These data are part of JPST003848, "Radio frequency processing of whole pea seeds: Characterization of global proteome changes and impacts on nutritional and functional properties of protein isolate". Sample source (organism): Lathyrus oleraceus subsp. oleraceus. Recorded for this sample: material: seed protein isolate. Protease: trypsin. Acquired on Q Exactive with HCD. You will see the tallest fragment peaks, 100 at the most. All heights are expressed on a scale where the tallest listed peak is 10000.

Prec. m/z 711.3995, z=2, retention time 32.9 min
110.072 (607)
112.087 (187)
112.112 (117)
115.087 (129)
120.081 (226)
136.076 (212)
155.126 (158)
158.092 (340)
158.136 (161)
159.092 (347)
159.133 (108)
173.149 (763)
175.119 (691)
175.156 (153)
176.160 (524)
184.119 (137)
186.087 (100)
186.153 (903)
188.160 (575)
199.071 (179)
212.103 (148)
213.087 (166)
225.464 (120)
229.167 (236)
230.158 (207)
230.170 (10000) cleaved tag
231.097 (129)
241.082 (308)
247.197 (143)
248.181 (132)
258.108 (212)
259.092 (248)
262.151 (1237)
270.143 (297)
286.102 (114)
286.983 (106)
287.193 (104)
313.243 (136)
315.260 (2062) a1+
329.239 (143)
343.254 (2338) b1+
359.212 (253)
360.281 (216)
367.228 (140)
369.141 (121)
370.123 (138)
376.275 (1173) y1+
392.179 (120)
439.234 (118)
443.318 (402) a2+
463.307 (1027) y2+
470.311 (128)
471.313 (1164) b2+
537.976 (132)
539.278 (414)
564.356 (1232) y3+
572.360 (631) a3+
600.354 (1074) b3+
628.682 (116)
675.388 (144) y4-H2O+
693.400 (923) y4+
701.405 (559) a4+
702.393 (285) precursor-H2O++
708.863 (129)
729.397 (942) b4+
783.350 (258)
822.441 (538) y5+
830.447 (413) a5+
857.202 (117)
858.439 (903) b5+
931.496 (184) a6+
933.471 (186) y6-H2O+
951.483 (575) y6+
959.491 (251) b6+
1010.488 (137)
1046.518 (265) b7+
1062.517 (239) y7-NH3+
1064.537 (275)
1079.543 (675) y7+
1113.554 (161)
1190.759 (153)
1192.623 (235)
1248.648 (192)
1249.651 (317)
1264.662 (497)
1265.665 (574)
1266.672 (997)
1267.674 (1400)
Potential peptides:
1. (tmt)-LQEEETSK(tmt): almost certain
Modified residues: a TMT 6/10/11-plex tag on the N-terminus and a TMT 6/10/11-plex tag on K8
Explained intensity: 61%
Bond coverage: 7 of 7
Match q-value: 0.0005
Source protein: Uncharacterized protein (KIW84_074098, A0A9D4VSV0)
Residues: 359-366
Taxon: Pisum sativum
Order not fixed by the main ion series: none